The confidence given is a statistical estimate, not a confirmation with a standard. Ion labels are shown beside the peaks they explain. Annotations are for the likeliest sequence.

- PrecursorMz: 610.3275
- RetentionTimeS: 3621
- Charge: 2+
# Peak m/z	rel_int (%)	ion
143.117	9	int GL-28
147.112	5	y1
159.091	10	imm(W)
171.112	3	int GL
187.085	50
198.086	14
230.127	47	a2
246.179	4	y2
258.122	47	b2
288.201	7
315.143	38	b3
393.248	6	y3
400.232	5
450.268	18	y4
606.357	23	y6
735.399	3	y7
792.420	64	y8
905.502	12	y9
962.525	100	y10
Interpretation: AWGLGEGVGFVK (prob. 0.99)
PTMs: none | Calculated mass: 1218.6397 Da | Precursor mass error: +0.6 ppm | Explained intensity: 84% | Bonds covered: 9 of 11 | Precursor neutral mass: 1218.640 Da | Stretches of unproven order: A1-W2, G7-V8

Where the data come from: The sample: organism: Homo sapiens; material: dental calculus (archaeological); extract: SP3 protein extraction, trypsin digest. Enzyme used for proteolysis: trypsin. The peptides were measured on Q Exactive.